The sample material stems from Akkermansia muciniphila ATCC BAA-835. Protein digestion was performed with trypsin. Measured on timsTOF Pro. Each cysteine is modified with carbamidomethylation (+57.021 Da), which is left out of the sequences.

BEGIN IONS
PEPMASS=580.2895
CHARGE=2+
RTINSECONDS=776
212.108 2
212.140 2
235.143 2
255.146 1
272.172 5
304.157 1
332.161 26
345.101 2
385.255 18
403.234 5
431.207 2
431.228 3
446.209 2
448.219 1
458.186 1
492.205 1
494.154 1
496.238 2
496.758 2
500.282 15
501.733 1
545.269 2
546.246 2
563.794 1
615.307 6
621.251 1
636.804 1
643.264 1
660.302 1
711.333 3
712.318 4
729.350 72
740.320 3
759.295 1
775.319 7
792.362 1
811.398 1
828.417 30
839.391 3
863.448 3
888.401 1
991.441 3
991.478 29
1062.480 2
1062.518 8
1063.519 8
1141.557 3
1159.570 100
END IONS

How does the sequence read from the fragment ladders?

The precursor at m/z 580.2895, charge 2+, has a neutral mass of 1158.564 Da.

Take water plus a proton (19.018) as the start and read the y series from the C-terminus:
y2 272.172: +253.154 = a gap (could be P + R, in either order)
y3 385.255: +113.083 = L/I
y4 500.282: +115.027 = D
y5 615.307: +115.025 = D
y6 729.350: +114.043 = N
y7 828.417: +99.067 = V
y8 991.478: +163.061 = Y
y9 1062.518: +71.040 = A
The gap from the last y ion to the whole peptide (MH+) is 97.05, which corresponds to P

Take a proton (1.007) as the start and read the b series from the N-terminus:
b 332.161: +331.154 = an open gap
b 431.228: +99.067 = V
b 545.269: +114.041 = N
b 660.302: +115.033 = D
b 775.319: +115.017 = D
b 888.401: +113.082 = L/I
Step from the last b ion to MH+ less water: 253.16 = a gap (could be P + R, in either order)

Combined: PAYVNDDL[gap 253.154]. These steps give only the mass of each gap. Read L as L or I.

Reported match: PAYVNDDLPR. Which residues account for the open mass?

253.154 Da is PR, whose residues add up to 253.154.
Peptide mass: 1158.567 Da (calculated).

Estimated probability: 0.99
Matched peaks:
1159.570,precursor
729.350,y6
828.417,y7
991.478,y8
332.161,b3
385.255,y3
500.282,y4
1063.519,y9 isotope
1062.518,y9
775.319,b7
615.307,y5
403.234,a4
272.172,y2
712.318,y6-NH3
431.228,b4
711.333,y6-H2O
496.238,y8^2
545.269,b5
345.101,internal NDD
643.264,b6-NH3
888.401,b8
458.186,internal NDDL
255.146,y2-NH3
492.205,internal YVND
660.302,b6
448.219,internal AYVN
811.398,y7-NH3